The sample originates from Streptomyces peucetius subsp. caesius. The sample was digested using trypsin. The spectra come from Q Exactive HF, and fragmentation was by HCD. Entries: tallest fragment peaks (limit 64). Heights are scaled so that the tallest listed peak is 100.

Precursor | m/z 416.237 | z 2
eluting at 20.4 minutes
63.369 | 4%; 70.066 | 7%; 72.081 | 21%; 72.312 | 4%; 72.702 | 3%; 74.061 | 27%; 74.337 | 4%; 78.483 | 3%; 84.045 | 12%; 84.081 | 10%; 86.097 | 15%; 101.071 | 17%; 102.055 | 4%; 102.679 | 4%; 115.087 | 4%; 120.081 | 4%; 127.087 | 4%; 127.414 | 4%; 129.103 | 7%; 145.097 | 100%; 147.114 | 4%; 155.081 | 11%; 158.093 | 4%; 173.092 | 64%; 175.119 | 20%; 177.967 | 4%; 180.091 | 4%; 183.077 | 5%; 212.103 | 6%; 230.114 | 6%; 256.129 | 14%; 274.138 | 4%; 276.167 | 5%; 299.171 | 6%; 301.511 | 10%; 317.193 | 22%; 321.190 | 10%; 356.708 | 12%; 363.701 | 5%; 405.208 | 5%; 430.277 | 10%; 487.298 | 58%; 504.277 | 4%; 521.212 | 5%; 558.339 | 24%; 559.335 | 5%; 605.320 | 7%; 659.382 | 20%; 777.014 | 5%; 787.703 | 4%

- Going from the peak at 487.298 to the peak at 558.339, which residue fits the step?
  The step is 71.041; alanine (A) has residue mass 71.037 and matches it.

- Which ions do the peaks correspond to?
  74.061 a1, 86.097 imm(L/I), 145.097 a2, 155.081 b2-H2O, 158.093 y1-NH3, 173.092 b2, 175.119 y1, 212.103 internal-TAG-H2O, 230.114 internal-TAG, 256.129 b3-H2O, 274.138 b3, 317.193 y3, 321.190 y7-H2O^2+, 356.708 y8-H2O^2+, 430.277 y4, 487.298 y5, 558.339 y6, 659.382 y7

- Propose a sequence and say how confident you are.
    TATAGLAAR (prob. 99%)

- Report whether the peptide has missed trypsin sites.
  It has none.